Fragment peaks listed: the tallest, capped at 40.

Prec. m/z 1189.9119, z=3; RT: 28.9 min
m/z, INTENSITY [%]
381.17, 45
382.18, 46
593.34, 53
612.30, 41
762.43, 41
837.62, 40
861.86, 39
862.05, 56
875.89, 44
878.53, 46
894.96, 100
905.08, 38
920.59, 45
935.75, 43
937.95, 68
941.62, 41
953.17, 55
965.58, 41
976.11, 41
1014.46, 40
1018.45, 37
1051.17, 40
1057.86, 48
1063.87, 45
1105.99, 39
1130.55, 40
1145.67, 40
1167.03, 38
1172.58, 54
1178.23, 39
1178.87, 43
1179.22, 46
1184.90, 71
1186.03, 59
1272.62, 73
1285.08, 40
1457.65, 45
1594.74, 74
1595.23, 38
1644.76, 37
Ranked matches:
#1 TQGKVVGQTTPESFEKAPQVTESIESSELVTTC[Carbamidomethyl]	60%
Precursor neutral mass: 3566.714 Da
Peak assignments: [(381.17, "y3"), (593.34, "y5"), (1285.08, "y23²⁺"), (894.96, "b17²⁺"), (1172.58, "b22²⁺"), (1272.62, "b24²⁺"), (920.59, "b26³⁺"), (1594.74, "b30²⁺"), (1644.76, "b31²⁺")]

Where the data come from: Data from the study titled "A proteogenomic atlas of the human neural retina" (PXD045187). The origin of the sample is Homo sapiens. Recorded for this sample: material: neural retina; clinical group: healthy (no visual impairment). Protease used: chymotrypsin. Which instrument? timsTOF Pro 2. Fragments were measured at unit resolution, so match them within 0.5 m/z.